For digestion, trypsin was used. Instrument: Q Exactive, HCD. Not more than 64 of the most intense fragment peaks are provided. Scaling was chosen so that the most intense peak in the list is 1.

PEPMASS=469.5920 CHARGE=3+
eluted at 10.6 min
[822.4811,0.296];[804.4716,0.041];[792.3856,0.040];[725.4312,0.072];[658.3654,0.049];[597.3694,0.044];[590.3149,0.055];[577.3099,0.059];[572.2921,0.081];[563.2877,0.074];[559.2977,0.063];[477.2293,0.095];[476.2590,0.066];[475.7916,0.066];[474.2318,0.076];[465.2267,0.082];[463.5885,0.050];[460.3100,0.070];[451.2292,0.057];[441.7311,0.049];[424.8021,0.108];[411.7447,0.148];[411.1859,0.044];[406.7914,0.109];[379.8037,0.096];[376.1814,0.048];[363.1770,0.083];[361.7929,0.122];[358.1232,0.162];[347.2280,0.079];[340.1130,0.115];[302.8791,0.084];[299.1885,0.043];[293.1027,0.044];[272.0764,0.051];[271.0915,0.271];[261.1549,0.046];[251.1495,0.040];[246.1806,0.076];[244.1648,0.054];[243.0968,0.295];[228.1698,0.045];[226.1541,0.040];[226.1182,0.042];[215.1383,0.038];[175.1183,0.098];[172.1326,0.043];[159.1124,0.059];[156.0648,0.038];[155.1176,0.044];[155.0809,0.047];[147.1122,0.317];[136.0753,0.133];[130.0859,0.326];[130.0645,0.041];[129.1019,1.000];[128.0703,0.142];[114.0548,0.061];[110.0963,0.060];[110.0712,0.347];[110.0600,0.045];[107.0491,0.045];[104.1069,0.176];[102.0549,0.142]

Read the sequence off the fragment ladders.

The precursor ion (m/z 469.5920, charge 3+) has a neutral mass of 1405.754 Da.

Beginning at water plus a proton (19.018), read the y ions from the C-terminus:
y1 147.1122: +128.0944 = K
y2 246.1806: +99.0684 = V
y3 347.2280: +101.0474 = T
y4 460.3100: +113.0820 = L/I
y5 597.3694: +137.0594 = H
y(n) 725.4312: +128.0618 = a gap (could be Q, or A + G, in either order)
y(n) 822.4811: +97.0499 = P
From the last y ion to the intact peptide (MH+): 584.28 = unidentified residues

b series read N-terminus first; origin at a proton (1.007):
b1 156.0648: +155.0575 = E with the terminal +26.02
b2 271.0915: +115.0267 = D
b3 358.1232: +87.0317 = S

Given the precursor mass, the b ion at 358.1232 and the y ion at 822.4811 break bonds that are 227.16 apart: a gap (could be K + V, in either order)

Result: [Delta:H(2)C(2)]-EDS<gap 227.16>P<gap 128.0618>HLTVK, incomplete where a mass is shown. L is written for L/I.

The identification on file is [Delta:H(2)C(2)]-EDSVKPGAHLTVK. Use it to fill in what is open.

227.16 = VK (calculated 227.163)
128.0618 = GA (calculated 128.059)
Total: 1405.757 Da calculated, 1405.754 Da from the precursor.

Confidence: high, 85%
Ion assignments: 102.0549 -> imm. E | 110.0712 -> imm. H | 128.0703 -> a1 | 129.1019 -> y1-H2O | 130.0859 -> y1-NH3 | 147.1122 -> y1 | 155.0809 -> PG internal | 156.0648 -> b1 | 215.1383 -> LT internal | 226.1182 -> PGA internal | 226.1541 -> KP internal | 228.1698 -> y2-H2O | 243.0968 -> a2 | 246.1806 -> y2 | 251.1495 -> HL internal | 271.0915 -> b2 | 299.1885 -> y5++ | 340.1130 -> b3-H2O | 347.2280 -> y3 | 358.1232 -> b3 | 363.1770 -> PGAH internal | 411.7447 -> y8++ | 460.3100 -> y4 | 463.5885 -> parent-H2O+++ | 465.2267 -> b9-H2O++ | 474.2318 -> b9++ | 475.7916 -> y9++ | 476.2590 -> PGAHL internal | 572.2921 -> b11-H2O++ | 577.3099 -> PGAHLT internal | 597.3694 -> y5 | 725.4312 -> y7 | 792.3856 -> b8-H2O | 804.4716 -> y8-H2O | 822.4811 -> y8